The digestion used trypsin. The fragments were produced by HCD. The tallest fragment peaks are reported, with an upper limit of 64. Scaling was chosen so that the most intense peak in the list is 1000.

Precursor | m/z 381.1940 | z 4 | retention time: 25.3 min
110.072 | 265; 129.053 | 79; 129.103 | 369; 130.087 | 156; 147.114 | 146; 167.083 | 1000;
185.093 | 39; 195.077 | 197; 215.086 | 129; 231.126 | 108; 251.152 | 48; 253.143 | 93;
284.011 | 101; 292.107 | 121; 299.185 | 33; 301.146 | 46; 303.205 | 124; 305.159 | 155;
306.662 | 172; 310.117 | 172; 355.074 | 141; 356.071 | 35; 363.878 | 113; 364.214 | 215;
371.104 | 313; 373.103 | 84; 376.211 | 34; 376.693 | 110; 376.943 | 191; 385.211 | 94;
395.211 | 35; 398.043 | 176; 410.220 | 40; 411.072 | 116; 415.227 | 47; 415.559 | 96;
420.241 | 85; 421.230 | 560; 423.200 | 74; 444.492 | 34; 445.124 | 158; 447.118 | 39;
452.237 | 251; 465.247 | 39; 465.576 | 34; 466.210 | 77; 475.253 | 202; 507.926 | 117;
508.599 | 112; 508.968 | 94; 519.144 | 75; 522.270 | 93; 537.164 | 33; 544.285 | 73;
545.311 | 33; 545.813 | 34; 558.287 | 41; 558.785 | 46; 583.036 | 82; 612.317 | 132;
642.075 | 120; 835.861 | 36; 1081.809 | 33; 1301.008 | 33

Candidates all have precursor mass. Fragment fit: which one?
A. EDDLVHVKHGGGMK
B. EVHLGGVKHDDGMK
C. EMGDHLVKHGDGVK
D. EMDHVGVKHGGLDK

Answer: C
Counting the matched b and y ions gives 1 for A, 1 for B, 9 for C and 2 for D.

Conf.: 99%
Assignments:
- y_1+, 147.114
- y_3+, 303.205
- y_5+, 475.253
- y_6+, 612.317
- y_6++, 306.662
- y_8++, 420.241
- y_10++, 545.311
- y_10+++, 363.878
- y_12+++, 421.230
- y_1-H2O+, 129.103
- y_1-NH3+, 130.087
- precursor-H2O++++, 376.693
- precursor-NH3++++, 376.943
- precursor+++, 507.926
- internal GDH, 310.117
- internal GDHL, 423.200
- internal DHLV, 465.247
- Imm-H, 110.072
- y_10++ iso1, 545.813